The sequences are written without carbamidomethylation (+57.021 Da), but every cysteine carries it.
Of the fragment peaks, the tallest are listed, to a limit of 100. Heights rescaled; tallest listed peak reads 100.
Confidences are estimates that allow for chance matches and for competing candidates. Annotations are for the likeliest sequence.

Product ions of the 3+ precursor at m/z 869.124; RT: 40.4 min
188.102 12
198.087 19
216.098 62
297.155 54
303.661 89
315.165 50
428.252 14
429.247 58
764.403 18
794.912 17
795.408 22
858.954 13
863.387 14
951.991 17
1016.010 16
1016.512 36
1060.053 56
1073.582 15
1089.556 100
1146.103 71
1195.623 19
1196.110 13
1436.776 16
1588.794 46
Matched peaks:
y4: 429.247
y9: 1073.582
y14: 1588.794
y14++: 794.912
y15++ +K: 858.954
y18++ +EAN: 1016.010
y19++ +F: 1089.556
y20++ +I: 1146.103
y20+++: 764.403
y21++ +V: 1195.623
b2 +NT: 216.098
b3 +V: 315.165
b4 +I: 428.252
b2-H2O: 198.087
b3-H2O: 297.155
a2: 188.102
y14++ isotope: 795.408
y18++ isotope: 1016.512
Peptide: NTVIFEANKPMLSSPDRIYPGQK
Certainty: 90%
Competing matches: none
Modifications: none
Chemical formula: C116H185N31O35S
Calculated mass: 2604.3370 Da

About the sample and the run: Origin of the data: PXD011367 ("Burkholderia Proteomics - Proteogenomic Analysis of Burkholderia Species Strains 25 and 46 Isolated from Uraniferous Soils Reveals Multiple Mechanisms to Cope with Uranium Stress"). The sample is from Burkholderia sp. H5.7(2011). Sample details: strain: SRS-46; genome: SAMN08567954; material: cells; treatment: uranyl nitrate; dose: 1000 µM uranium; time: 1 day; medium: 4 M medium with 0.04% yeast extract. Protein cleavage by trypsin. Instrument = Q Exactive.